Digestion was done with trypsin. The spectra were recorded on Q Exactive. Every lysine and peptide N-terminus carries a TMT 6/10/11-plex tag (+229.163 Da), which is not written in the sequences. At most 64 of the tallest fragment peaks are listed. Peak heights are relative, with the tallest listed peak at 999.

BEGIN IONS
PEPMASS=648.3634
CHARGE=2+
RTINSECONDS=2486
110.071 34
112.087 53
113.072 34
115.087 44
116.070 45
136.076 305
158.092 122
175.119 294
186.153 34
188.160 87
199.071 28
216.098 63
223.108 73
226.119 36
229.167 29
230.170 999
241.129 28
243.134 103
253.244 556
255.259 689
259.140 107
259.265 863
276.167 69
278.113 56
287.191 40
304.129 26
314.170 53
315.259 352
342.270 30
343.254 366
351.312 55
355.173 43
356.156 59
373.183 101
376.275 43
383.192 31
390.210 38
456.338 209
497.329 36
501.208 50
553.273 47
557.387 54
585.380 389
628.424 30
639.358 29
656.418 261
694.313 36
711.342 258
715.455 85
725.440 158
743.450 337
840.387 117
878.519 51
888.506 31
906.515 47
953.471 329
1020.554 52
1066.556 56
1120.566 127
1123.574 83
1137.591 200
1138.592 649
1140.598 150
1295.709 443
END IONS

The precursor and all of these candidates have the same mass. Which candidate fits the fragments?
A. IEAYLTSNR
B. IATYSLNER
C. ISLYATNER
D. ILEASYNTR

The peptide is ILEASYNTR (D). Matched fragment ions of the b and y series: 3 for A, 4 for B, 4 for C and 14 for D.

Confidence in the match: 99%
Ion assignments:
m/z 230.17: whole tag
m/z 1295.71: precursor+
m/z 585.38: b3+
m/z 343.25: b1+
m/z 315.26: a1+
m/z 743.45: b5+
m/z 953.47: y8+
m/z 136.08: Y immonium
m/z 175.12: y1+
m/z 656.42: b4+
m/z 711.34: y6+
m/z 456.34: b2+
m/z 725.44: b5-H2O+
m/z 158.09: y1-NH3+
m/z 840.39: y7+
m/z 259.14: y2-NH3+
m/z 373.18: y3-NH3+
m/z 715.46: a5+
m/z 276.17: y2+
m/z 557.39: a3+
m/z 314.17: internal LEA
m/z 112.09: R-NH3 immonium
m/z 1020.55: b7+
m/z 878.52: a6+
m/z 906.52: b6+
m/z 553.27: y4+
m/z 390.21: y3+
m/z 694.31: y6-NH3+
m/z 888.51: b6-H2O+
m/z 628.42: a4+
m/z 639.36: precursor-H2O++